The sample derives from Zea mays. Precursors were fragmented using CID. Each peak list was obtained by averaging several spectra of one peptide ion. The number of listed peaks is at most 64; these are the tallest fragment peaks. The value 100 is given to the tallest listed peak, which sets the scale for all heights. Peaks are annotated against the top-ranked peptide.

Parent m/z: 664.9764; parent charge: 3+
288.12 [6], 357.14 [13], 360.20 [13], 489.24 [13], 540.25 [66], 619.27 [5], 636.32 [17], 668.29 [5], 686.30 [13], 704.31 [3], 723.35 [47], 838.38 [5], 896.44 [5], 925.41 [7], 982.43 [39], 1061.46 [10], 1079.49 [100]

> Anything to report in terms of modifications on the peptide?
No, none.

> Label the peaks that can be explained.
360.20: y(3) +ANR, 489.24: y(4) +E, 636.32: y(5) +F, 723.35: y(6) +S, 838.38: y(7) +D, 925.41: y(8) +S, 982.43: y(9) +G, 1079.49: y(10) +P, 540.25: y(10)++, 288.12: b(3) +GET, 704.31: b(7), 1061.46: y(10)-H2O, 686.30: b(7)-H2O, 896.44: b(9)-H2O, 357.14: int(PGSD)

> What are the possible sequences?
GETLDTSPLPGSDSFEANR (very strong, 99%)

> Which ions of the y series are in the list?
y3, y4, y5, y6, y7, y8, y9 and y10.

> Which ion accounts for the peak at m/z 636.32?
Peak m/z 636.32 -> y(5): the last 5 residues (FEANR), charge 1+.

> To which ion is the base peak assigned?
The peak at m/z 1079.49 comes from y(10), that is, the last 10 residues (PGSDSFEANR), charge 1+.